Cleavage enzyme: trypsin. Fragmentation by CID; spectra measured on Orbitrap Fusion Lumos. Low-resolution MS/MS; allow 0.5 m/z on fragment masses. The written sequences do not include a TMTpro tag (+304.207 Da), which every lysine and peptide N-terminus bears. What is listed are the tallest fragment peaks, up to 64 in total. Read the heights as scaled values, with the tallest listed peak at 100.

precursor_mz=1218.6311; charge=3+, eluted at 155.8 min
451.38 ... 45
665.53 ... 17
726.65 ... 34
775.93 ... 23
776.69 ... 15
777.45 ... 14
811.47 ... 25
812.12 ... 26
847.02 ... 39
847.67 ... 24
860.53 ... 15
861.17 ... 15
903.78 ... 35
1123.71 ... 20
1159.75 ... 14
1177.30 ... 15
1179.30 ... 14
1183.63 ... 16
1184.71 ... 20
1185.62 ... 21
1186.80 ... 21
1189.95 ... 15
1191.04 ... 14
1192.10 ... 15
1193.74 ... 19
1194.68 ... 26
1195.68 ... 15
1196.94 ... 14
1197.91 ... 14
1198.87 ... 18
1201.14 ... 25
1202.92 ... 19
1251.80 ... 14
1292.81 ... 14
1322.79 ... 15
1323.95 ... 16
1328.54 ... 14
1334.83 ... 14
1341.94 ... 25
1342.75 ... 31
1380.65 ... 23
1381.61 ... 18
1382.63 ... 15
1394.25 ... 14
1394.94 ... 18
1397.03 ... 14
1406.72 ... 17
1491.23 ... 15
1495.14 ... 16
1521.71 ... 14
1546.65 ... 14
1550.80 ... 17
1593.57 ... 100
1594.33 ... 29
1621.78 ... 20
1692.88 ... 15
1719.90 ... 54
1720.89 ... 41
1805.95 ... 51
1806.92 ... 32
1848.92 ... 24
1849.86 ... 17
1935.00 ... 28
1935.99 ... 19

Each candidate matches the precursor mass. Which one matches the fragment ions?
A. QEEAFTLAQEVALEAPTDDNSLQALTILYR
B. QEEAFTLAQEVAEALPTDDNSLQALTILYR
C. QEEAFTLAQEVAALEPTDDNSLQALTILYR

C
Series b and y, matched ions: 15 for A, 15 for B and 18 for C.

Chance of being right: 99%
Labelled peaks: y3 451.38 | y5 665.53 | b10++ 726.65 | b11++ 775.93 | y14++ 812.12 | b13++ 847.02 | y15++ 860.53 | b14++ 903.78 | b7 1123.71 | y10-H2O 1159.75 | b8 1194.68 | b8 isotope 1195.68 | b9 or y24++ 1322.79 | b23-H2O++ 1394.25 | y12 1406.72 | b25++ 1495.14 | y13 1521.71 | b11 1550.80 | b27-H2O++ 1593.57 | b12 1621.78 | b13 1692.88 | y15 1719.90 | y15 isotope 1720.89 | b14 1805.95 | b14 isotope 1806.92 | y16 1848.92 | y16 isotope 1849.86 | b15 1935.00 | b15 isotope 1935.99